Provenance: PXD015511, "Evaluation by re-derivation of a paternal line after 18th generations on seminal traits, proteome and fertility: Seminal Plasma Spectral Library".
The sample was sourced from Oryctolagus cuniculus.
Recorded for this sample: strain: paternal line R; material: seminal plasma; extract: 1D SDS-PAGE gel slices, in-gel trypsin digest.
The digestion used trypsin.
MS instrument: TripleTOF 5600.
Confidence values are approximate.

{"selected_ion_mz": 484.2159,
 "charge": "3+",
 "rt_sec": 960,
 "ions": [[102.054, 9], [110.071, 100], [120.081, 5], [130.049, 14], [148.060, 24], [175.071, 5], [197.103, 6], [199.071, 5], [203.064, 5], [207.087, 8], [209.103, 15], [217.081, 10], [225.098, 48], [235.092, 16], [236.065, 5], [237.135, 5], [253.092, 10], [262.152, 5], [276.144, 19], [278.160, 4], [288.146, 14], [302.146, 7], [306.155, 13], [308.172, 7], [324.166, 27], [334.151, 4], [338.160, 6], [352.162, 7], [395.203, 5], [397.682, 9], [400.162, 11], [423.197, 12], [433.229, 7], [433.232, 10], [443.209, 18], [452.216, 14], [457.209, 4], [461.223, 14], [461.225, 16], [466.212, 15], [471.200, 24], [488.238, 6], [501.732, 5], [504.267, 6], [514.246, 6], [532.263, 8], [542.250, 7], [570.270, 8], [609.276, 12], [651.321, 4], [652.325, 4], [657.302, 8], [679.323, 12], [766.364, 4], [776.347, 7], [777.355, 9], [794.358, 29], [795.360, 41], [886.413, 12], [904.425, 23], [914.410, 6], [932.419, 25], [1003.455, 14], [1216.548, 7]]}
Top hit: HSVHAFDHAVDSE - 0.99
Precursor error: -1.0 ppm | Share of listed intensity explained: 61% | Bonds covered: 9 of 12 | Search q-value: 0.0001 | Protein's organism: Oryctolagus cuniculus | Precursor neutral mass: 1449.626 Da | Order taken from the database: H1-S2, F6-D7, V10-D11
Ion assignments:
110.07: immonium H
225.10: b_2
794.36: b_7
324.17: b_3
471.20: int HAFD
148.06: y_1
461.23: b_4
235.09: y_2
466.21: b_8++
209.10: int HA
130.05: y_1-H2O
306.16: b_3-H2O
423.20: int DHAV
400.16: int FDH
217.08: y_2-H2O
253.09: int DH
397.68: b_7++
102.05: immonium E
532.26: b_5
207.09: b_2-H2O
433.23: a_4
308.17: int VHA
1216.55: b_11
776.35: b_7-H2O
514.25: b_5-H2O
197.10: a_2
504.27: a_5
501.73: b_9++
237.14: int VH
395.20: int SVHA
120.08: immonium F
175.07: int DS-CO
203.06: int DS
766.36: a_7
457.21: b_8-H2O++